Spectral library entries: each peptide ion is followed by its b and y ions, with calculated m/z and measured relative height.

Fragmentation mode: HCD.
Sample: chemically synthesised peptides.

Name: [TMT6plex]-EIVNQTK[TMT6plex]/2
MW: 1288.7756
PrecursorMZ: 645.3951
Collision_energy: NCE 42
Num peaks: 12
359.213 100 b1
360.216 18 y4^2
376.276 47 y1
472.297 59 b2
477.323 33 y2
571.365 38 b3
605.382 15 y3
685.408 20 b4
719.425 23 y4
813.467 14 b5
818.493 21 y5
931.577 11 y6

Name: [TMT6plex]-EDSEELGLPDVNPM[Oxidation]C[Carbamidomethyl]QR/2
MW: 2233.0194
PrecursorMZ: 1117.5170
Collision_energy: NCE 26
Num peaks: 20
175.119 7 y1
359.213 12 b1
463.208 4 y3
474.240 57 b2
561.272 5 b3
690.314 20 b4
707.296 24 y5
819.357 34 b5
821.339 20 y6
920.408 56 y7
932.441 42 b6
989.462 34 b7
1102.547 100 b8
1132.487 65 y9
1245.571 5 y10
1302.593 22 y11
1314.626 36 b10
1413.695 10 b11
1415.677 11 y12
1527.738 6 b12

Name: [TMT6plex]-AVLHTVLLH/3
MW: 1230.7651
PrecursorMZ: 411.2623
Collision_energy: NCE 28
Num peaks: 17
156.077 80 y1
269.161 16 y2
301.207 7 b1
325.713 21 b4^2
360.214 8 y6^2
376.237 39 b5^2
382.245 11 y3
400.276 47 b2
425.771 25 b6^2
481.313 10 y4
482.313 22 b7^2
513.360 100 b3
538.855 4 b8^2
582.361 23 y5
650.419 5 b4
719.420 4 y6
751.466 1 b5

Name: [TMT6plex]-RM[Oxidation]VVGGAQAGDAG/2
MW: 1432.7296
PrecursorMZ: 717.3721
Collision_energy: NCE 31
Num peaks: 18
147.076 4 y2
262.103 2 y3
319.125 1 y4
386.271 3 b1
390.162 5 y5
458.765 2 b7^2
518.221 2 y6
522.795 18 b8^2
558.313 15 b9^2
586.824 9 b10^2
632.375 2 b3
644.337 100 b11^2
679.856 23 b12^2
703.301 2 y9
731.444 4 b4
916.524 2 b7
1044.582 3 b8
1115.619 1 b9

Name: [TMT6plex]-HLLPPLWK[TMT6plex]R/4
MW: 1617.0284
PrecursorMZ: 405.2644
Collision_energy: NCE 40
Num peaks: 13
175.119 12 y1
184.118 7 b1^2
240.660 2 b2^2
359.732 3 y3^2
367.229 100 b1
416.274 5 y4^2
464.800 37 y5^2
480.313 40 b2
513.327 25 y6^2
593.397 5 b3
718.456 2 y3
831.540 2 y4
928.593 8 y5

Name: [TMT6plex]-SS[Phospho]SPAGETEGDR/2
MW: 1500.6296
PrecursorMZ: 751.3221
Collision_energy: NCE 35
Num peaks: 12
175.119 100 y1
317.202 31 b1
347.167 43 y3
484.201 20 b2
571.233 7 b3
577.258 38 y5
739.323 7 b5
763.322 10 y7
925.387 9 b7
931.412 52 y9
1018.444 57 y10
1327.525 14 b11

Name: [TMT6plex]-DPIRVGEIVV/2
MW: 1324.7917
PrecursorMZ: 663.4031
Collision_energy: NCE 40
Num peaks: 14
118.086 4 y1
217.155 12 y2
345.197 100 b1
405.755 1 b5^2
434.266 4 b6^2
442.250 6 b2
498.787 76 b7^2
555.334 29 b3
604.864 12 b9^2
771.472 2 y7
884.556 1 y8
981.609 73 y9
996.568 7 b7
1109.652 3 b8

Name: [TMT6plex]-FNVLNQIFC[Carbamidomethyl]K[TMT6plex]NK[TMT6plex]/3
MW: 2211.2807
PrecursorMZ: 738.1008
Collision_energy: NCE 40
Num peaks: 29
376.276 35 y1
377.239 45 b1
424.292 6 y3^2
490.319 36 y2
491.282 96 b2
504.307 15 y4^2
577.841 20 y5^2
590.350 100 b3
634.383 10 y6^2
698.413 7 y7^2
703.434 66 b4
755.434 14 y8^2
811.976 13 y9^2
817.477 56 b5
847.577 16 y3
861.510 6 y10^2
861.992 8 b10^2
918.532 14 y11^2
919.013 10 b11^2
945.536 55 b6
1007.607 29 y4
1058.620 20 b7
1154.676 48 y5
1205.688 9 b8
1267.760 16 y6
1365.719 5 b9
1395.818 7 y7
1509.861 8 y8
1622.945 4 y9

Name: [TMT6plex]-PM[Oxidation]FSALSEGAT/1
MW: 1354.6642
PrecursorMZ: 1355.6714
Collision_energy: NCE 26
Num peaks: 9
474.258 10 b2
621.327 13 b3
708.359 22 b4
779.396 39 b5
892.480 86 b6
979.512 38 b7
1108.555 77 b8
1165.576 31 b9
1236.613 100 b10

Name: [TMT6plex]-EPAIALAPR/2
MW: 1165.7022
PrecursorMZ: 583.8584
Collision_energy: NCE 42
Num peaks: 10
175.119 23 y1
272.172 28 y2
343.209 10 y3
359.213 69 b1
527.303 42 b3
640.387 52 b4
711.424 77 b5
808.504 100 y8
824.508 21 b6
895.545 8 b7

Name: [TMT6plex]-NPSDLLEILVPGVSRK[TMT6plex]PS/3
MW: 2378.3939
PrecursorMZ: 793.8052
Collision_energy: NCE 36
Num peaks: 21
203.103 2 y2
344.213 45 b1
528.822 53 y8^2
578.356 11 y9^2
634.898 6 y10^2
643.325 30 b4
691.440 15 y11^2
755.961 9 y12^2
756.409 36 b5
869.045 13 y14^2
869.493 26 b6
959.584 6 y7
970.075 4 y16^2
998.536 53 b7
1018.601 17 y17^2
1056.636 100 y8
1111.620 36 b8
1155.705 13 y9
1224.704 6 b9
1268.789 6 y10
1323.772 2 b10